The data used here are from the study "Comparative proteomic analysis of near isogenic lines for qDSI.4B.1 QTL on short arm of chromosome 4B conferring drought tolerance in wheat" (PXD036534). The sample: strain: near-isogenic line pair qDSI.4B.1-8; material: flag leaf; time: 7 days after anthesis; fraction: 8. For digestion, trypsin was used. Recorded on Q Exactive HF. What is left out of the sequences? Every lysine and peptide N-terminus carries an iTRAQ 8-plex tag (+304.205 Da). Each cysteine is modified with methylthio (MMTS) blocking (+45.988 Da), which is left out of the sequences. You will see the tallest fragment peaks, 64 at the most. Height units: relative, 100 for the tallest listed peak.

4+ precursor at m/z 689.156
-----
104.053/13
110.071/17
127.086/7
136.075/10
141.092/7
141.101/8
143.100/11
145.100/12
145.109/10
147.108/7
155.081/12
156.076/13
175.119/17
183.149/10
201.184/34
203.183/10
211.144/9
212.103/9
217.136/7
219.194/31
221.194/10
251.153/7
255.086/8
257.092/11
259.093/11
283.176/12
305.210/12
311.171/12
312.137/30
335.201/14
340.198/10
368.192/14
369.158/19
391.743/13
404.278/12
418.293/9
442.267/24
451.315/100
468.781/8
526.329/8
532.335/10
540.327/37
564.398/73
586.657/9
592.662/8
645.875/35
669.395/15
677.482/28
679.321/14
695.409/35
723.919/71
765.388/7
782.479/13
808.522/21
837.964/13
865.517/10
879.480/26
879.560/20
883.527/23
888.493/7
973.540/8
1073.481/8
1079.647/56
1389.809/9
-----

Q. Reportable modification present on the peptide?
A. None.

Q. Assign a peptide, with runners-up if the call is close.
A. VAGHLTPVPGGVGPMTVAMLLK 99%

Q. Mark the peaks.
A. 104.053 imm(M), 110.071 imm(H), 127.086 internal-PG-CO, 155.081 internal-PG, 212.103 internal-PGG, 305.210 cleaved tag, 311.171 internal-VPGG, 335.201 b4 2+, 368.192 internal-PGGVG, 391.743 b5 2+, 404.278 b1, 442.267 b6 2+, 451.315 y1, 532.335 b3, 540.327 b8 2+, 564.398 y2, 645.875 b11 2+, 669.395 b4, 677.482 y3, 695.409 b12 2+, 723.919 b13 2+, 782.479 b5, 808.522 y4, 837.964 b15 2+, 865.517 b6-H2O, 879.480 b16-H2O 2+, 879.560 y5, 883.527 b6, 888.493 b16 2+, 973.540 b18 2+, 1079.647 b8, 1389.809 b12

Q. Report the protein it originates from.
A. Methenyltetrahydrofolate cyclohydrolase (CFC21_010686, A0A9R1IV83), residues 291 to 312; it is shared, with other genes numbering 3.

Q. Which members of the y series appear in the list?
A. y1, y2, y3, y4 and y5.

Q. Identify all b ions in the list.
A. b1, b3, b4, b5, b6, b8, b11, b12, b13, b15, b16 and b18.

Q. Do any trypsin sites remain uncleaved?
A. Missed sites: 0.